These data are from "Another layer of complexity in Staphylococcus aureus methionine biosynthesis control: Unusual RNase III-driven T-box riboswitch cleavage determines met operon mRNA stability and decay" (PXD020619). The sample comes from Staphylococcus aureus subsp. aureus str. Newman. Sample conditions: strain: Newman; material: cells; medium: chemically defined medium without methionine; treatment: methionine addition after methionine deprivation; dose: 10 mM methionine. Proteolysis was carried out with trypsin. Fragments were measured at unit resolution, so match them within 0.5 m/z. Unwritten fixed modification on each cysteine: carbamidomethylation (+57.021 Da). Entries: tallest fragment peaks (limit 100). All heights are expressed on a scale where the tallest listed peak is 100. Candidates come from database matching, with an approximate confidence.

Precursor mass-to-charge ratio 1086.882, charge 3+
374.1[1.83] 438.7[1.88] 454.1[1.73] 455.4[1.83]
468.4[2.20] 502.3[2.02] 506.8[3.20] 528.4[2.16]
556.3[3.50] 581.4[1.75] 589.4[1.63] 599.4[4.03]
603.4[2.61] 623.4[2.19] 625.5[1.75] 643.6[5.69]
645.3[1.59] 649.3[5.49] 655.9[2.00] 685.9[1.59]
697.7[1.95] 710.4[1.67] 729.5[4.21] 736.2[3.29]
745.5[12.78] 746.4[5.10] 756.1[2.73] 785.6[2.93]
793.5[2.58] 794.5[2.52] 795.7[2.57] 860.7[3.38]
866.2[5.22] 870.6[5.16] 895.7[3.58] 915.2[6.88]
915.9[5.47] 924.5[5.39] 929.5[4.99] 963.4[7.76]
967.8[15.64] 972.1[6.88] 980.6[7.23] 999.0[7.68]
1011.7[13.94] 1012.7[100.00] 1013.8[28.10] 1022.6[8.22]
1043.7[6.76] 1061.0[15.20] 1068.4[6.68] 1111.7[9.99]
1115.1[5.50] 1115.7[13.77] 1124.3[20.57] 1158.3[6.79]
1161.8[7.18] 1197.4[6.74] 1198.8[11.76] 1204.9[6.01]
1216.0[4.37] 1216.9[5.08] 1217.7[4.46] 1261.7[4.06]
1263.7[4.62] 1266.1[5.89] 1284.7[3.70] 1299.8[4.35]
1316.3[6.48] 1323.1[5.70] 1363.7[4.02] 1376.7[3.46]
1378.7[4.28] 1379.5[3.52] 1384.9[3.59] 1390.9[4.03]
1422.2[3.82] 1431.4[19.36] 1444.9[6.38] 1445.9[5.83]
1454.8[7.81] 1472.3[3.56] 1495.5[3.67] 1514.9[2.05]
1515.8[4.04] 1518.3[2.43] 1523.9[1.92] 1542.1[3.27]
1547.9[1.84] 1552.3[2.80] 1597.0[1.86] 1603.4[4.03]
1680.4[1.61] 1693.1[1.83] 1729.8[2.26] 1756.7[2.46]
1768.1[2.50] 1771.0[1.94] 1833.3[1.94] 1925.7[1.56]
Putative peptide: DLGITNDVGYIVTK[+8.0142]DDMTTSVPGIFAAGDVR[+10.0083]
Confidence: strong
Calculated mass: 3257.6245 Da | Matched intensity: 35% | Backbone bonds with an ion: 8 of 30 | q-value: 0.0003 | Protein match: Thioredoxin reductase (trxB, P66010) | Residues: 249-279 | Stretches of unproven order: D1-L2, G3-D7, V8-I11, V12-T18, P22-I24, F25-R31
Peak identities: b7 729.5; y7 745.5; y7 isotope 746.4; b18^2 980.6; y10 1012.7; y10 isotope 1013.8; y11 1111.7; b21^2 1124.3; b11 1161.8; y12 1198.8; y13 1299.8; y29^2 1515.8